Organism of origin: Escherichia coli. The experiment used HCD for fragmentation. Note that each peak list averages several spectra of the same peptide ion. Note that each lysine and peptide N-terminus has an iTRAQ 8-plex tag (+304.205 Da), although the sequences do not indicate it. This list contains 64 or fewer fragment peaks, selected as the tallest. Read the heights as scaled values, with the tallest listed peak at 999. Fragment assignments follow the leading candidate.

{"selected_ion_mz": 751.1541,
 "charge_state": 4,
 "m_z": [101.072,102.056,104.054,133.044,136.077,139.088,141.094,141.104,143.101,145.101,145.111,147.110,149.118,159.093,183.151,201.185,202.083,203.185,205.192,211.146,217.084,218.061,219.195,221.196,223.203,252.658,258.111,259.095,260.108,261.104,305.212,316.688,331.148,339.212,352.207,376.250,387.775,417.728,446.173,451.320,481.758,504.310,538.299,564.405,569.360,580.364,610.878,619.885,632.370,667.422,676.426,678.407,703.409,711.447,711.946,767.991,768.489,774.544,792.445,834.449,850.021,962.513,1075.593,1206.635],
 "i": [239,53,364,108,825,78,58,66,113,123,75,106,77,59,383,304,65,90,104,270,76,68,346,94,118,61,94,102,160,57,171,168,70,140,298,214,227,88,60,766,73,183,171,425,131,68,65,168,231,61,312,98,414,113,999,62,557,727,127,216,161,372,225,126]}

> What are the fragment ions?
y1 = 451.320, y2 = 564.405, y4 = 774.544, y4++ = 387.775, b1 = 376.250, b2 = 504.310, b3 = 632.370, b4 = 703.409, b5 = 834.449, b6 = 962.513, b7 = 1075.593, b8 = 1206.635, internal-LP-CO = 183.151, internal-SN = 202.083, internal-LP = 211.146, internal-ES = 217.084, internal-QE = 258.111, internal-MQ = 260.108, internal-QAM = 331.148, immonium Q = 101.072, immonium E = 102.056, immonium M = 104.054, immonium Y = 136.077, cleaved tag = 305.212

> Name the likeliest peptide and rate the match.
AQQAMQLMQESNYTDALPLLK
Estimated probability: 99%

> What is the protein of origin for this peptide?
Chaperedoxin (cnoX, P77395), residues 118 to 138.

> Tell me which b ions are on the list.
b1, b2, b3, b4, b5, b6, b7 and b8.

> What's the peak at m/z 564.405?
The ion y2 gives the peak at m/z 564.405; it corresponds to the last 2 residues (LK), charge 1+.

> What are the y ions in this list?
y1, y2 and y4.